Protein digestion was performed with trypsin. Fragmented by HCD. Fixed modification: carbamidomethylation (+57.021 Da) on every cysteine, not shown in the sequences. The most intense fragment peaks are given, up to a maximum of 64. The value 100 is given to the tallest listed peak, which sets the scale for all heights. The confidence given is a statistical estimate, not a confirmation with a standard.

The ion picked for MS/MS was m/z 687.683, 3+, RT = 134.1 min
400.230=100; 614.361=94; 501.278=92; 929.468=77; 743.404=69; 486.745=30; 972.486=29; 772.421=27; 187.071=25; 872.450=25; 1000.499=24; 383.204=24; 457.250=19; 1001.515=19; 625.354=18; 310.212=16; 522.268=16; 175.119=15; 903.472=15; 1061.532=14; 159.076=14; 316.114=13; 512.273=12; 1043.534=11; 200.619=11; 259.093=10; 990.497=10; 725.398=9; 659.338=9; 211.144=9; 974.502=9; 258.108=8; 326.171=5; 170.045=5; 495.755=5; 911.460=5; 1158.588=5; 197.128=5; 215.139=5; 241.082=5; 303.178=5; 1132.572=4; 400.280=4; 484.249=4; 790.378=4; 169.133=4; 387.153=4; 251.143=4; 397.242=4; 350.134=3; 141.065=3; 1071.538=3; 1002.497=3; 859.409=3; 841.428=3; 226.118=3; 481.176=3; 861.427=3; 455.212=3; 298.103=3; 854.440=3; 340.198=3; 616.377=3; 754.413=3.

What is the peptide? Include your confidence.
  LPVLSDFMSAAGEEITPGAR (0.99)

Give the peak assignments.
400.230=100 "y4"; 614.361=94 "y6"; 501.278=92 "y5"; 929.468=77 "y9"; 743.404=69 "y7"; 486.745=30 "unknown"; 972.486=29 "b9-H2O"; 772.421=27 "b7"; 187.071=25 "internal GE"; 872.450=25 "y8"; 1000.499=24 "y10"; 383.204=24 "y4-NH3"; 457.250=19 "unknown"; 1001.515=19 "unknown"; 625.354=18 "b6"; 310.212=16 "b3"; 522.268=16 "unknown"; 175.119=15 "y1"; 903.472=15 "b8"; 1061.532=14 "b10"; 159.076=14 "internal SA"; 316.114=13 "internal GEE"; 512.273=12 "internal PVLSD"; 1043.534=11 "unknown"; 200.619=11 "y4++"; 259.093=10 "internal EE"; 990.497=10 "b9"; 725.398=9 "y7-H2O"; 659.338=9 "internal PVLSDF"; 211.144=9 "b2"; 974.502=9 "unknown"; 258.108=8 "internal AGE"; 326.171=5 "unknown"; 170.045=5 "unknown"; 495.755=5 "unknown"; 911.460=5 "y9-H2O"; 1158.588=5 "unknown"; 197.128=5 "internal PV"; 215.139=5 "internal IT"; 241.082=5 "internal EE-H2O"; 303.178=5 "y3"; 1132.572=4 "b11"; 400.280=4 "unknown"; 484.249=4 "y5-NH3"; 790.378=4 "unknown"; 169.133=4 "internal PV-CO"; 387.153=4 "internal AGEE"; 251.143=4 "y5++"; 397.242=4 "internal PVLS"; 350.134=3 "internal SDF"; 141.065=3 "internal SA-H2O"; 1071.538=3 "y11"; 1002.497=3 "unknown"; 859.409=3 "unknown"; 841.428=3 "unknown"; 226.118=3 "internal PGA"; 481.176=3 "internal SDFM"; 861.427=3 "unknown"; 455.212=3 "unknown"; 298.103=3 "internal GEE-H2O"; 854.440=3 "y8-H2O"; 340.198=3 "unknown"; 616.377=3 "unknown"; 754.413=3 "b7-H2O".

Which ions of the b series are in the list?
b2, b3, b6, b7, b8, b9, b10 and b11.